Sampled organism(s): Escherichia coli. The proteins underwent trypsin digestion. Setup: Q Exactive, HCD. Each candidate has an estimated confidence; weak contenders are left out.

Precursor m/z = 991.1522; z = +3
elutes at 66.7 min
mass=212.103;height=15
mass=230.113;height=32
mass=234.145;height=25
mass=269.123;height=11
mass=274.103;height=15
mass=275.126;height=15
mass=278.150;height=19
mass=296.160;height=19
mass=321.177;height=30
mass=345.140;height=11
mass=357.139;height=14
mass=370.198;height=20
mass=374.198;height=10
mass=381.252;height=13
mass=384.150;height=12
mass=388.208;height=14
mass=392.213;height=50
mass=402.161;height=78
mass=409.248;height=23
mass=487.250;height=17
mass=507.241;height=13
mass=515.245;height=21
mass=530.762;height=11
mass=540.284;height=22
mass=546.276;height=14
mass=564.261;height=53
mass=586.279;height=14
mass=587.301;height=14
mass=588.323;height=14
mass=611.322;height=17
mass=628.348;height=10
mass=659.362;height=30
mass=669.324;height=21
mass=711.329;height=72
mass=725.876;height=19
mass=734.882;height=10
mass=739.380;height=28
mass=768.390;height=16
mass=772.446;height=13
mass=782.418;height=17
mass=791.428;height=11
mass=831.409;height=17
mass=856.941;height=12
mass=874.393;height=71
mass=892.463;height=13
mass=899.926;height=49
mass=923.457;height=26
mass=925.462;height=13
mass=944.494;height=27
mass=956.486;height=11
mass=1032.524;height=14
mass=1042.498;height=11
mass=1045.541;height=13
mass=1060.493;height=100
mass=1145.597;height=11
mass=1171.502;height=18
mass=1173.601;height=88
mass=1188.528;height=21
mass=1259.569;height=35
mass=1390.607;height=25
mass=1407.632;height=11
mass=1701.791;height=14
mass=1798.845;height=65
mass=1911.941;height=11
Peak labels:
y2 234.15
y3 321.18
y4 392.21
y5 507.24
y6 564.26
y7 711.33
y8 874.39
y10 1188.53
y11 1259.57
y12 1390.61
y15 1701.79
y16 1798.85
y16(2+) 899.93
b2 230.11
b4 402.16
b5 515.25
b6 586.28
b9 923.46
b10(2+) 530.76
b11 1173.60
b11(2+) 587.30
b14(2+) 734.88
b15(2+) 791.43
b16(2+) 856.94
b17(2+) 892.46
b18(2+) 956.49
y10-NH3 1171.50
b2-H2O 212.10
b3-H2O 269.12
b4-H2O 384.15
b7-H2O 669.32
b8-H2O 768.39
b10-H2O 1042.50
b14-H2O(2+) 725.88
b15-H2O(2+) 782.42
a5 487.25
a11 1145.60
int. TGD 274.10
int. HH 275.13
int. PPT-H2O 278.15
int. PPT 296.16
int. HHL 388.21
int. PPTLM 540.28
int. PPTLMA 611.32
Suggested sequence: [Carbamidomethyl]-ATGDIATVHHLPPTLMAQWYFGDASSK, 0.70